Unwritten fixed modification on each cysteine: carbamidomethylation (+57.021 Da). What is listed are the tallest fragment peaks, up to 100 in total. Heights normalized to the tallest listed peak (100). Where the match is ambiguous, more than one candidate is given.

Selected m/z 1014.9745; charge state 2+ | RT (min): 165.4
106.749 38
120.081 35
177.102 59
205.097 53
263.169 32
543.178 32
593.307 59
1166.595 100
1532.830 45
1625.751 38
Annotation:
  593.307 y4
  1166.595 y9
  205.097 b2
  177.102 a2
  120.081 Imm-F
Best candidate: GFEAGGQDTPSIFEPWYK
Estimated confidence: tentative
Could also be: n/a
Observed mass: 2027.934 Da

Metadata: This one is from Physcomitrium patens. The sample: material: protonema; treatment: high light; time: 1 h; mixed genotypes: wild type background (plastid roGFP2 sensor line) and gr1 knockout. Proteolysis was carried out with trypsin. Tandem mass spectra were obtained on Q Exactive by means of HCD fragmentation.